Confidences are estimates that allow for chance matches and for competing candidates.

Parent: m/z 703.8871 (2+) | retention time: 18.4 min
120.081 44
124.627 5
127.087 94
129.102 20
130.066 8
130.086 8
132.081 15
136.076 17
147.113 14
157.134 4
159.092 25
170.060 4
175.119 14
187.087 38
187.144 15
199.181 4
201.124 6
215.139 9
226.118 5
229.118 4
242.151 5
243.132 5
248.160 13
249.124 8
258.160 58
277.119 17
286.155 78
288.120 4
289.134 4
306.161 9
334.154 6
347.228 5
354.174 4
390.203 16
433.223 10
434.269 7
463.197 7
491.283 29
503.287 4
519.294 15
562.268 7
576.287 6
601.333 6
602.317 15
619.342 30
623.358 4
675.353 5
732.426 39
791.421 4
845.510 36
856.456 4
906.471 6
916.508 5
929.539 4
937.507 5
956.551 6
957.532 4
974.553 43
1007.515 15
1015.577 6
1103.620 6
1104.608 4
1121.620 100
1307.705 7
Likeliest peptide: VWFELIQGSVTK (confidence 99%)
Backbone bonds with an ion: 10 of 11
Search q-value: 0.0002
Neutral mass: 1405.760 Da
Labelled peaks:
y1: 147.113
y2: 248.160
y3: 347.228
y5: 491.283
y6: 619.342
y7: 732.426
y8: 845.510
y9: 974.553
y10: 1121.620
y11: 1307.705
b2: 286.155
b3: 433.223
b4: 562.268
b5: 675.353
y1-H2O: 129.102
y1-NH3: 130.086
y6-H2O: 601.333
y6-NH3: 602.317
y9-H2O: 956.551
y9-NH3: 957.532
y10-H2O: 1103.620
a2: 258.160
internal VT: 201.124
internal EL-CO: 215.139
internal IQ: 242.151
internal EL: 243.132
internal FE-CO: 249.124
internal FE: 277.119
internal WF-CO: 306.161
internal WF: 334.154
internal FEL: 390.203
internal WFE: 463.197
internal FELI: 503.287
internal WFEL: 576.287
immonium F: 120.081
immonium W: 159.092

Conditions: Sample details: strain: H9c2. The proteins were cleaved with trypsin. The experiment used HCD for fragmentation.